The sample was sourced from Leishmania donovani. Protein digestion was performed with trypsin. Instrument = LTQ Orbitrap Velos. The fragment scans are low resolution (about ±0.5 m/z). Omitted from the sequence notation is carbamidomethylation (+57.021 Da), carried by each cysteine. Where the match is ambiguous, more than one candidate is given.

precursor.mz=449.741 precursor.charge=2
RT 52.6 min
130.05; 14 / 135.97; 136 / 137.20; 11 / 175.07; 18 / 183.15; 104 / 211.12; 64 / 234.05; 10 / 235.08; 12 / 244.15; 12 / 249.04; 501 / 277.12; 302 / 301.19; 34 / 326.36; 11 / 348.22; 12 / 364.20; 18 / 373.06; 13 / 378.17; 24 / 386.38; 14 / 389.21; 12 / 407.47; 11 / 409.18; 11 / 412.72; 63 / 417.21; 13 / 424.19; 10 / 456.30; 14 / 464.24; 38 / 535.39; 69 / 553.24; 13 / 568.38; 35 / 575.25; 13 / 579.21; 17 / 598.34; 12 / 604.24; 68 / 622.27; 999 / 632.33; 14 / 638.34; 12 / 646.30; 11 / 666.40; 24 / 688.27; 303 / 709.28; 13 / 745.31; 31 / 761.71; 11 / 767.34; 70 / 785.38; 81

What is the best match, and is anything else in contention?
- LYSAYGPK	99%

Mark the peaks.
301.19  y3
464.24  y4
535.39  y5
622.27  y6
785.38  y7
277.12  b2
604.24  y6-H2O
767.34  y7-H2O
249.04  a2
135.97  imm(Y)

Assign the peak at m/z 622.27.
The peak at m/z 622.27 comes from y6, that is, the last 6 residues (SAYGPK), charge 1+.

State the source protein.
Hypothetical_protein_conserved (CGC20_26445, A0A3Q8IDC5), residues 111 to 118.